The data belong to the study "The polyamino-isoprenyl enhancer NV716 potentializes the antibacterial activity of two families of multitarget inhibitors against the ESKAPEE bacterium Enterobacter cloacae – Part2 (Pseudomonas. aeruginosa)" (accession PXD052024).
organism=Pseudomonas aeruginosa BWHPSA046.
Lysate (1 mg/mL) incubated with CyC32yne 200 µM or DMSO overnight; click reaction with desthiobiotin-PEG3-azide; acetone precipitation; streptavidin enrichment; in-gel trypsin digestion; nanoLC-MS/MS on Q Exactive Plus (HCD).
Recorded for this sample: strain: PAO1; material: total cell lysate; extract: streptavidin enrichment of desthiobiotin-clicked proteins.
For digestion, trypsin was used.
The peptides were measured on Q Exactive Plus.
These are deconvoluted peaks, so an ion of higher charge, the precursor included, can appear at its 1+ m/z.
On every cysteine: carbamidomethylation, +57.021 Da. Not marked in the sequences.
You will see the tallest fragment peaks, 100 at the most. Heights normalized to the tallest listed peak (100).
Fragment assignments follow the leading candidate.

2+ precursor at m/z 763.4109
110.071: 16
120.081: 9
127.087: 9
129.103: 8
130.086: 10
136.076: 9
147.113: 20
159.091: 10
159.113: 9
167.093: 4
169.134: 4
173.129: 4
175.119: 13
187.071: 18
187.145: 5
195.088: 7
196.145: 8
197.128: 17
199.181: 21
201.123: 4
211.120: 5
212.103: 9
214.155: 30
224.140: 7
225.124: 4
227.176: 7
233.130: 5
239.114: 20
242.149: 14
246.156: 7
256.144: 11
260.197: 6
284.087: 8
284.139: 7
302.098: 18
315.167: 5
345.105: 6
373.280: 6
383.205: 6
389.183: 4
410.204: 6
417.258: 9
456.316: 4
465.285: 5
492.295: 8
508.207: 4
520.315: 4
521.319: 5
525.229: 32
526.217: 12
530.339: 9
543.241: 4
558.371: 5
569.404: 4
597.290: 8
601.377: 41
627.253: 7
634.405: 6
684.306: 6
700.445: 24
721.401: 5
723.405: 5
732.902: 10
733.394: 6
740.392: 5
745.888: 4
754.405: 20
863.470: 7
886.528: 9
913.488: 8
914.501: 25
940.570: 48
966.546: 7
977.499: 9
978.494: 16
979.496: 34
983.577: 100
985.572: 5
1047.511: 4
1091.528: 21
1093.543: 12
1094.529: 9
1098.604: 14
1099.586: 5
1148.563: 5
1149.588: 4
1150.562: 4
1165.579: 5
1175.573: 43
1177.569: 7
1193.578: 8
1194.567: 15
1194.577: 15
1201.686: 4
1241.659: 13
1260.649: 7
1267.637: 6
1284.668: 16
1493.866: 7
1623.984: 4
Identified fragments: 159.091: Imm-W, 175.119: y1, 214.155: a2, 224.140: b2-H2O, 225.124: b2-NH3, 242.149: b2, 246.156: y2, 284.087: internal-GED-H2O, 302.098: internal-GED, 383.205: internal-PWV, 410.204: b4-H2O, 417.258: y3, 492.295: y8++, 525.229: b5-H2O, 526.217: b5-NH3, 530.339: y4, 543.241: b5, 601.377: y5, 700.445: y6, 754.405: precursor-H2O++, 886.528: y7, 966.546: y8-NH3, 983.577: y8, 1098.604: y9, 1267.637: y11-NH3, 1284.668: y11
Peptide candidates:
#1 QLGEDPWVAIK(carb)AR, strong
Modifications: carbamylation on K11
Calculated monoisotopic mass: 1524.8049 Da
Explained intensity: 38%
Backbone bonds with an ion: 10 of 12
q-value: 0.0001
From protein: Small ribosomal subunit protein bS1 (rpsA, Q9HZ71)
Position in protein: 261-273
Organism: Pseudomonas aeruginosa
Measured neutral mass: 1524.807 Da
Order taken from the database: Q1-L2, G3-E4